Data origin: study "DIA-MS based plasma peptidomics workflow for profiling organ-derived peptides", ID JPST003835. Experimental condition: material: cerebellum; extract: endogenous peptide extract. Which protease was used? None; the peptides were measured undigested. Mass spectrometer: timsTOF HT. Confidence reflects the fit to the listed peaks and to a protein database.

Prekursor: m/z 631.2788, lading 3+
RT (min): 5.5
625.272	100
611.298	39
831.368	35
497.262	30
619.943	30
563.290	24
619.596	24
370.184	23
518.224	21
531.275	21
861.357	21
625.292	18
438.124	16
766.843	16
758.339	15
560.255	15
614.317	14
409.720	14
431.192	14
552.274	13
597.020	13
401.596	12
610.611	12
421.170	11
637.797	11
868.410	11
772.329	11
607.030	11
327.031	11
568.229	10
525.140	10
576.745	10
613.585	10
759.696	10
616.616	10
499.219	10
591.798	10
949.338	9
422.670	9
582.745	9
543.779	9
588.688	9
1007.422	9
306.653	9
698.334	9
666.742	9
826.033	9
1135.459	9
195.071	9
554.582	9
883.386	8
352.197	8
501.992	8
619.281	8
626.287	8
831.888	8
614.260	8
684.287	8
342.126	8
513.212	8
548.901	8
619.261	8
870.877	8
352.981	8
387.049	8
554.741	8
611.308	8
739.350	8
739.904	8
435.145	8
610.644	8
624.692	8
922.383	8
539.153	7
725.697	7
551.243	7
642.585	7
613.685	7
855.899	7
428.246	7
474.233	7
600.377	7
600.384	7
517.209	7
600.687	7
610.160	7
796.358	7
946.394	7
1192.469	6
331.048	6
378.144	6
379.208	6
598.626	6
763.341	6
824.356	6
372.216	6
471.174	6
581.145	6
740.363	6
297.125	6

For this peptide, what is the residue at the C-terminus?
H, that is, histidine.

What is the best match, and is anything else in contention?
ETEEERSYEGANGRQH - secure

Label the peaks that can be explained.
342.126 b3-H2O; 370.184 y7++; 421.170 int YEGA; 422.670 b7-NH3++; 471.174 b4-H2O; 497.262 y4; 551.243 y10-NH3++; 554.582 y14+++; 568.229 b9-H2O++; 611.298 y5; 625.272 precursor-H2O+++; 637.797 y11++; 739.350 y7; 758.339 y13-NH3++; 766.843 y13++; 831.368 y14++; 861.357 b7; 868.410 y8; 1135.459 b9-H2O; 1192.469 b10-H2O